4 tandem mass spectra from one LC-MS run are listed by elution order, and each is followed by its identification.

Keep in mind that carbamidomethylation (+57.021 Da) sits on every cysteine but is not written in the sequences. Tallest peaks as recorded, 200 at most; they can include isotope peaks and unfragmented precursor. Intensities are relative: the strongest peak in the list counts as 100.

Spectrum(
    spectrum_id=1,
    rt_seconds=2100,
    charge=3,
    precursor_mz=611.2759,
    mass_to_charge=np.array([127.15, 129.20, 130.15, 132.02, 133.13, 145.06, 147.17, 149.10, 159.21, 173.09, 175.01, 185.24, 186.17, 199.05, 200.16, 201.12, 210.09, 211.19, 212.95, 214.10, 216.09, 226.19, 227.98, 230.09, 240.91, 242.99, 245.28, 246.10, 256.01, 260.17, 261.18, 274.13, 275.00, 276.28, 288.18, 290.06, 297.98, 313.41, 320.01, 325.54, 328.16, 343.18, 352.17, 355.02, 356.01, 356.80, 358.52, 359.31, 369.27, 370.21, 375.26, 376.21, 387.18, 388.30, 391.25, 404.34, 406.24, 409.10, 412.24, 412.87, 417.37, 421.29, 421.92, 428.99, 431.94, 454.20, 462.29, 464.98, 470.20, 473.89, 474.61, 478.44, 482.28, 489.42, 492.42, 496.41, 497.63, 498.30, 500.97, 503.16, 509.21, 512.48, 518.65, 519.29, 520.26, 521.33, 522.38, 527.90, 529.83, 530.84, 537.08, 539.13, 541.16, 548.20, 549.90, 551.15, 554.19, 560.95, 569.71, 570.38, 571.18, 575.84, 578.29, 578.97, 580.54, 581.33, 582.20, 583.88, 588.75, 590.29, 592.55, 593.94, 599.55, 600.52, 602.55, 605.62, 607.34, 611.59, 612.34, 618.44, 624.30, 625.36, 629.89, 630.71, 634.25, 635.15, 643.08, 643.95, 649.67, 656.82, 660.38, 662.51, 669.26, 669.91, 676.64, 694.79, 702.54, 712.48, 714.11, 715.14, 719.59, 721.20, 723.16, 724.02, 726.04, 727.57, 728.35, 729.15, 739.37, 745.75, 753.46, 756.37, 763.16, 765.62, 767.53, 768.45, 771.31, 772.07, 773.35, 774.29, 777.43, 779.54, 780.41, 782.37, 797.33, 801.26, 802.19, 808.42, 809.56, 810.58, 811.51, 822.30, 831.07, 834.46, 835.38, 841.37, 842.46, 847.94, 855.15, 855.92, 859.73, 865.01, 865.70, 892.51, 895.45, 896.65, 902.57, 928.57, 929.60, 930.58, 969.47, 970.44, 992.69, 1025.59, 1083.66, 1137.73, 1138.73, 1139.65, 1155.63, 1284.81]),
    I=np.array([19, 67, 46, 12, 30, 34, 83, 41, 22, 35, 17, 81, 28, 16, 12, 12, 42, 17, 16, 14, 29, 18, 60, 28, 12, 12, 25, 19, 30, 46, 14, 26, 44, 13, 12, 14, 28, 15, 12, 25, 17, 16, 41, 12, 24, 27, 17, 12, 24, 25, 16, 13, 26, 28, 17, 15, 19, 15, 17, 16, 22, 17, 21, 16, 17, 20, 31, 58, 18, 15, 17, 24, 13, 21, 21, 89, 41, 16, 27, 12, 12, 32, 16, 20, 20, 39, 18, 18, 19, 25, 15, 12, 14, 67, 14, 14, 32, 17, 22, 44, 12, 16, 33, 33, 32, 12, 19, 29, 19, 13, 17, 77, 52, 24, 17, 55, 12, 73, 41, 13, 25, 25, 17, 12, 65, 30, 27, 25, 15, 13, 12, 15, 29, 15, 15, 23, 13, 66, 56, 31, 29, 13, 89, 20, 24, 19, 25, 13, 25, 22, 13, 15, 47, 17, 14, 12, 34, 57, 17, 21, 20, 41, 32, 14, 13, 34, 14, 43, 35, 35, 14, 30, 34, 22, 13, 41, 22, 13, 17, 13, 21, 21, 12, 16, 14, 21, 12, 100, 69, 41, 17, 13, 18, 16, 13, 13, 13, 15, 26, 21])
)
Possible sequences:
#1 DGTNCENLSETHDVIK [0.99]
Peaks accounted for: y1 (147.17), y2 (260.17), y3 (359.31), y6 (712.48), y7 (841.37), y8 (928.57), y8^2 (464.98), y9^2 (521.33), y10 (1155.63), y10^2 (578.29), y11^2 (643.08), y12^2 (723.16), y14^3 (554.19), b2 (173.09), b3 (274.13), b4 (388.30), b5 (548.20), b9^2 (496.41), b10^2 (560.95), y1-H2O (129.20), b4-H2O (370.21), b7-H2O (773.35), b7-NH3 (774.29), a2 (145.06), p-H2O^3 (605.62), y7 M+1 (842.46), y8 M+1 (929.60)

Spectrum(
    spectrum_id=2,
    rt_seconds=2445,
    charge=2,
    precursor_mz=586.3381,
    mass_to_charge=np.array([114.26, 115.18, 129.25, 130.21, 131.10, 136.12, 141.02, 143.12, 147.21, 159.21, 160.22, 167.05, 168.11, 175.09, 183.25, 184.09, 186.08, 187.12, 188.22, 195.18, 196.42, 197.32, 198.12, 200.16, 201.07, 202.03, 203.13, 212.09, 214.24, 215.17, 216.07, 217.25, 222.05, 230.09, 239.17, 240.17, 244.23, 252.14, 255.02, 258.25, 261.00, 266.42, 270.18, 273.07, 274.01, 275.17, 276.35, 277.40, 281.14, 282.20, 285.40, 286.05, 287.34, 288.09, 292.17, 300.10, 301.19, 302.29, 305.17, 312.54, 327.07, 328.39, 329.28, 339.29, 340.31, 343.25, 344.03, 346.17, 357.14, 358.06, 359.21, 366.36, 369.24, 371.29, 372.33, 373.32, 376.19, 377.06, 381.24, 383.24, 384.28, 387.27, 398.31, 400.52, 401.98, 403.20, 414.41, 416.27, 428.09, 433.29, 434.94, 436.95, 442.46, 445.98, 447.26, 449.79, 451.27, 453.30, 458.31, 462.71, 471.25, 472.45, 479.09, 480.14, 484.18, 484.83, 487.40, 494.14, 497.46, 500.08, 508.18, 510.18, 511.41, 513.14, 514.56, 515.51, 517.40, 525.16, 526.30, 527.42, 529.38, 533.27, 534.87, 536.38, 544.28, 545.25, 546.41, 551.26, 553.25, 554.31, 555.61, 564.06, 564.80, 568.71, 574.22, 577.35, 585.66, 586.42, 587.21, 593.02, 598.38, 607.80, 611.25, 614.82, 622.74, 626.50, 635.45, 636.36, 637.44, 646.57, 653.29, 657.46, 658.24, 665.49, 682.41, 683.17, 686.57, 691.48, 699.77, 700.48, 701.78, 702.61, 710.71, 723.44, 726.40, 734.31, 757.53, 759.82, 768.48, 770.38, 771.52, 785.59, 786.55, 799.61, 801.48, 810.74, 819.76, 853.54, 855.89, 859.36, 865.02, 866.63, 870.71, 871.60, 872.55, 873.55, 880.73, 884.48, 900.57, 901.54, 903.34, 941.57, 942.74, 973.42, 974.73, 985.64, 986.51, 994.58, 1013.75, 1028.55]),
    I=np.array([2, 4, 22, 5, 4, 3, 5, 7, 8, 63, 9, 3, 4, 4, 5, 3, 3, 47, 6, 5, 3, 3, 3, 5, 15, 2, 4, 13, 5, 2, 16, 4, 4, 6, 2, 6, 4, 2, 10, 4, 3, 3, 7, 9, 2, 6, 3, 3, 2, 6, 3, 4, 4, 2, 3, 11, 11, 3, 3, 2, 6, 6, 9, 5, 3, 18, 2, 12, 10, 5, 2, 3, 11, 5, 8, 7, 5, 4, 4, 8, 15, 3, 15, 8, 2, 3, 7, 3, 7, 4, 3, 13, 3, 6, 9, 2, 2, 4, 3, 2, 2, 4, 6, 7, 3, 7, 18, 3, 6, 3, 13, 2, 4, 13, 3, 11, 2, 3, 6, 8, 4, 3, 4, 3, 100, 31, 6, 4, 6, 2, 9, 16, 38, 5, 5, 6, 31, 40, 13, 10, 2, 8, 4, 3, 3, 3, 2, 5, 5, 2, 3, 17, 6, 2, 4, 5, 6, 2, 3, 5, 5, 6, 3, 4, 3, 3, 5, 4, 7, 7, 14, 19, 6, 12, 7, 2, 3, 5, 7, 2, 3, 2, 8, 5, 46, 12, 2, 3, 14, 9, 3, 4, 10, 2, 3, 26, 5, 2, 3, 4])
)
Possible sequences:
#1 SVISQIPTAQK [0.99]
Peaks accounted for: y1 (147.21), y2 (275.17), y3 (346.17), y4 (447.26), y5 (544.28), y6 (657.46), y7 (785.59), y8 (872.55), y8^2 (436.95), y9 (985.64), b2 (187.12), b4 (387.27), b3-H2O (282.20), b4-H2O (369.24), a2 (159.21), y3-NH3 or y6^2 (329.28), y5 M+1 (545.25), y7 M+1 (786.55), y8 M+1 (873.55), y9 M+1 (986.51)

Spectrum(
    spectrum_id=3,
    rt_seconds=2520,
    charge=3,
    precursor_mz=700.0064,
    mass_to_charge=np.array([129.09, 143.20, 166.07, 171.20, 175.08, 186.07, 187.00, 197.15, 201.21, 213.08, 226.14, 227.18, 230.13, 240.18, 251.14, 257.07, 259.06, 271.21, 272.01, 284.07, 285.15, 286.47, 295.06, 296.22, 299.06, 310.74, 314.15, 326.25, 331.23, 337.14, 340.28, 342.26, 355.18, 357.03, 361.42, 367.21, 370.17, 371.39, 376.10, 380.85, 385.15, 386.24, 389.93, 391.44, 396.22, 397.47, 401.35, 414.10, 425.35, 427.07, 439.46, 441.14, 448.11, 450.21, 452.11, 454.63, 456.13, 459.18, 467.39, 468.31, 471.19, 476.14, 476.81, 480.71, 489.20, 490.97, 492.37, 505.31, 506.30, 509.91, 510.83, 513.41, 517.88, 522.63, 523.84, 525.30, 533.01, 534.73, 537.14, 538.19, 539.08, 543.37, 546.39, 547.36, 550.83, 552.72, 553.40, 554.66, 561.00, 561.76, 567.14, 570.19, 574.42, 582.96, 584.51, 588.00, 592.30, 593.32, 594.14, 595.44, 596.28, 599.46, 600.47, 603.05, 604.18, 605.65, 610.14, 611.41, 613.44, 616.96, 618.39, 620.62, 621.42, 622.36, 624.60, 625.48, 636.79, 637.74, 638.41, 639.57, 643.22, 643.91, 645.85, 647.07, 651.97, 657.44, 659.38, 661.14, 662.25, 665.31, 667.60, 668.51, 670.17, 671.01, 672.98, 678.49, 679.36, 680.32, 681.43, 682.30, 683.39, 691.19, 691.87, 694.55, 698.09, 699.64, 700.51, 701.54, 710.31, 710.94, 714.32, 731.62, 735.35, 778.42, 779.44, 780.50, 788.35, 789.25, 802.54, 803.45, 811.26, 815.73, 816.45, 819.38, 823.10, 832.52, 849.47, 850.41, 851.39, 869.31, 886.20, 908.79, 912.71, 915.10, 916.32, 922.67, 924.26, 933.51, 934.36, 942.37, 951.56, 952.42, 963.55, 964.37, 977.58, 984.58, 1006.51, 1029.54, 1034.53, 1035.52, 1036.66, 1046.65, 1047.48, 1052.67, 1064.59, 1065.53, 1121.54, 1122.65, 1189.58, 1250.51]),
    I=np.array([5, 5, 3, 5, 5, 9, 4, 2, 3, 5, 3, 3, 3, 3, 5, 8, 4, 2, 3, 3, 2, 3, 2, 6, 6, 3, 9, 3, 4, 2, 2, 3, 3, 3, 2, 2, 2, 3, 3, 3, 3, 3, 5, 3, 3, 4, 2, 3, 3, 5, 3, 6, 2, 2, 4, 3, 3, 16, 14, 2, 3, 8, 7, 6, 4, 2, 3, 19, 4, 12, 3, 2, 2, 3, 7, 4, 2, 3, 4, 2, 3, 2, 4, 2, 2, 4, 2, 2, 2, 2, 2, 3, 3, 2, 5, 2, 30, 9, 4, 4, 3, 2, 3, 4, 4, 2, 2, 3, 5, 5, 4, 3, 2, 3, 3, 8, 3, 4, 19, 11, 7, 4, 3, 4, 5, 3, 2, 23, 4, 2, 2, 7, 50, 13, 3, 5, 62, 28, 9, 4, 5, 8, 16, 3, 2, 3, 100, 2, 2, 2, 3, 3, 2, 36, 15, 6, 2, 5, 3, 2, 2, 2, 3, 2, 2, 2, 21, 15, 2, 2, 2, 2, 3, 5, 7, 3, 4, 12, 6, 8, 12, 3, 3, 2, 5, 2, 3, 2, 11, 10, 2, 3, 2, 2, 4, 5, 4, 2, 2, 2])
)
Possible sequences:
#1 IHGSNEPDTIGQAVSSGCIR [0.99]
Peaks accounted for: y1 (175.08), y4 (505.31), y5 (592.30), y6 (679.36), y7 (778.42), y8 (849.47), y9 (977.58), y10 (1034.53), b2 (251.14), b6 (638.41), b7 (735.35), b9 (951.56), b10 (1064.59), b11 (1121.54), b12^2 (625.48), b13^2 (661.14), b9-H2O (933.51), b10-H2O^2 (523.84), b13-H2O^2 (651.97), y4 M+1 (506.30), y5 M+1 (593.32), y6 M+1 (680.32), y7 M+1 (779.44), b9-H2O M+1 (934.36), b9 M+1 (952.42), y10 M+1 (1035.52), b11 M+1 (1122.65)

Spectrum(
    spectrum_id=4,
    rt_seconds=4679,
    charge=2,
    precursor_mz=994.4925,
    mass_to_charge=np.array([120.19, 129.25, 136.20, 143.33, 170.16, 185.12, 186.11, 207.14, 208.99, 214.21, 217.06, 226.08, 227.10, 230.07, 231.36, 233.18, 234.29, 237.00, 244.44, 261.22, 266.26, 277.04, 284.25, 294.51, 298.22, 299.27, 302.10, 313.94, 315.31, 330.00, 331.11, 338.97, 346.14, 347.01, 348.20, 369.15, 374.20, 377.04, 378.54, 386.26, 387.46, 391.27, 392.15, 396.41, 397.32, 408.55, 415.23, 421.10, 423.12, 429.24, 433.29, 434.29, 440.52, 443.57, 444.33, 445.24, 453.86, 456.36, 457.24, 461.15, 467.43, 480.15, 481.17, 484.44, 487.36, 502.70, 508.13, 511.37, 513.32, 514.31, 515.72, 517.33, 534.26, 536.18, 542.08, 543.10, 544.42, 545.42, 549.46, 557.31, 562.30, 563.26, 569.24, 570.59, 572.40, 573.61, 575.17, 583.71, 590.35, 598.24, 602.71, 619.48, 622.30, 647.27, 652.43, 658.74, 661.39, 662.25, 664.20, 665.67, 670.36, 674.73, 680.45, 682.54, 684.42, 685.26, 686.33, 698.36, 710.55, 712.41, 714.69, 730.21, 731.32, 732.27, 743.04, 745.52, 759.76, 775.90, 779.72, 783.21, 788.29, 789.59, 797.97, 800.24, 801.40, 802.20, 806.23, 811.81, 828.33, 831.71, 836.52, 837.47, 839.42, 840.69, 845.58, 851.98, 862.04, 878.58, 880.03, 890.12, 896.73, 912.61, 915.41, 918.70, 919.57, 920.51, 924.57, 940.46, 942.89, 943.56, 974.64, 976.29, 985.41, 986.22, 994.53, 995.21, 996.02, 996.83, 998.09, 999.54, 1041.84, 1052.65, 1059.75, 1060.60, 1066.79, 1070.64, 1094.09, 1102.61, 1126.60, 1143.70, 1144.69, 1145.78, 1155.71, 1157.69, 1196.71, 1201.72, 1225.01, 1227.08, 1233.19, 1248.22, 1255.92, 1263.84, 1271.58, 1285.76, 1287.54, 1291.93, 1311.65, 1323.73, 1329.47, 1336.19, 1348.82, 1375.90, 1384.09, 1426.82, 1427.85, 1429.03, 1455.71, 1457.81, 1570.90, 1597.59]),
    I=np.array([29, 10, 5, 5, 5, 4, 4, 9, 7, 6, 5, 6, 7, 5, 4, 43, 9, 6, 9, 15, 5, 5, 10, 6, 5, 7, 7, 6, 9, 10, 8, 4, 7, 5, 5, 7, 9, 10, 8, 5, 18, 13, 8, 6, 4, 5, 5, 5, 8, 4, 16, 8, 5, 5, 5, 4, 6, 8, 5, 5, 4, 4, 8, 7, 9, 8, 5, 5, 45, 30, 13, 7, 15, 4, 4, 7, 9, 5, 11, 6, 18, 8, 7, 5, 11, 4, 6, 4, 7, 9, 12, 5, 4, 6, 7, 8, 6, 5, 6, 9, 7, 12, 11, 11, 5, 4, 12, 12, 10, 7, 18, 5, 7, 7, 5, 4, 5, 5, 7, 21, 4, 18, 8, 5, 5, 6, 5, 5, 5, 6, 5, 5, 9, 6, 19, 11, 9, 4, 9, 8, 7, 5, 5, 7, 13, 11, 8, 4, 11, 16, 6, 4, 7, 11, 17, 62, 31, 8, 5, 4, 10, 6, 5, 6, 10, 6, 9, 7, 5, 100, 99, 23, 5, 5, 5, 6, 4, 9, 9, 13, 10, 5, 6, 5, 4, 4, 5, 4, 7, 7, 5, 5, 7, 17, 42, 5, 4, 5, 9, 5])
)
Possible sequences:
#1 FLGDEPSVPQEFEPQLR [0.99]
Peaks accounted for: y4 (513.32), y6 (789.59), y9 (1143.70), y9^2 (572.40), y11^2 (665.67), y12 (1426.82), b2 (261.22), b4 (433.29), b5 (562.30), b8 (845.58), b10 (1070.64), y9-NH3 (1126.60), b4-H2O (415.23), b9-H2O (924.57), b10-H2O (1052.65), b13-H2O (1457.81), a2 (233.18), a5 (534.26), b5 M+1 (563.26)

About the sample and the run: Sample species: Methylorubrum extorquens PA1. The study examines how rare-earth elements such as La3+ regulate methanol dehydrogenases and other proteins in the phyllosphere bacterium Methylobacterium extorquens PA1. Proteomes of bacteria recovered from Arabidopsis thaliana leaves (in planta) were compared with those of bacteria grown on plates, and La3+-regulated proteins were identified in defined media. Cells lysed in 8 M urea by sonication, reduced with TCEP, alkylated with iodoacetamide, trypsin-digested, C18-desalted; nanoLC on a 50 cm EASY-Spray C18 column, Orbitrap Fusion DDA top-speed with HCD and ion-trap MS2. The sample: strain: PA1; material: bacterial cells. Proteins were cut into peptides with trypsin. Tandem mass spectra were obtained on Orbitrap Fusion by means of HCD fragmentation. Fragment masses are of low resolution, good to about 0.5 m/z.